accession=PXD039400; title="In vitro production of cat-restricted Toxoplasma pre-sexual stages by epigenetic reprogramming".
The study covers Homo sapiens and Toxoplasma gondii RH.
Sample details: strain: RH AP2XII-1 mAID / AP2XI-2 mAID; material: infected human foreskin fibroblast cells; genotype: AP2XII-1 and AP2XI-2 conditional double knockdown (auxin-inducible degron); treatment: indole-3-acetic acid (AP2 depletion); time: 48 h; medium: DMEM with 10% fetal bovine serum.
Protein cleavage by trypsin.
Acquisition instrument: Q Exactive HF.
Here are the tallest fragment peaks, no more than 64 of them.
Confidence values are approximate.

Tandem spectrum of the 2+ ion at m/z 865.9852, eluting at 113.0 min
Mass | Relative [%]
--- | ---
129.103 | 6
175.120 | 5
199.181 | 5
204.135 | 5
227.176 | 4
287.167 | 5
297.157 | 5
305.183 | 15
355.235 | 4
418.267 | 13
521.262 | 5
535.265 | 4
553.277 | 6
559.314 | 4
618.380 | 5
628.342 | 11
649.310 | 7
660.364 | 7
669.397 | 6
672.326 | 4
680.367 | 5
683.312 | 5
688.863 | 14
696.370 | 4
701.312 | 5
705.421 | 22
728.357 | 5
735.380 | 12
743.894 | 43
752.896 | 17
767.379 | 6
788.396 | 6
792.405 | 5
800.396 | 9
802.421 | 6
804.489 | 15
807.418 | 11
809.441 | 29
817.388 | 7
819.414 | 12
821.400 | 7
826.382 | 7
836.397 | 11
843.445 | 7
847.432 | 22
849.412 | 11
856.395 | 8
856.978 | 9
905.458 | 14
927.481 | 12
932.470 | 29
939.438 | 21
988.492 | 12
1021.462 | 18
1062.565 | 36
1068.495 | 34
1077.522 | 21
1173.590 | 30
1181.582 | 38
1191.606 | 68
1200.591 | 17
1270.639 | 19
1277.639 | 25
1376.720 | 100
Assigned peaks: 204.135 -> y2 +GK | 305.183 -> y3 +T | 418.267 -> y4 +L | 618.380 -> y6 +SL | 705.421 -> y7 +S | 804.489 -> y8 +V | 1062.565 -> y10 +EE | 1191.606 -> y11 +E | 660.364 -> y12++ +K | 1376.720 -> y13 +G | 688.863 -> y13++ | 752.896 -> y14++ +Q | 809.441 -> y15++ +L | 227.176 -> b2 +IL | 355.235 -> b3 +Q | 669.397 -> b6 +GKE | 927.481 -> b8 +EE | 1200.591 -> b11 +VSS | 129.103 -> y1-H2O | 287.167 -> y3-H2O | 1173.590 -> y11-H2O | 680.367 -> y13-NH3++ | 743.894 -> y14-H2O++ | 199.181 -> a2 | 856.978 -> p-H2O++
Shortlist:
1. ILQGKEEEVSSLLTGK (prob. 0.99)
Mods: none | Molecular formula: C75H131N19O27 | Mass error: +5.6 ppm | From protein: PCI domain-containing protein (BN1205_068740, B9PN16) | Neutral mass: 1729.956 Da | Order taken from the database: G15-K16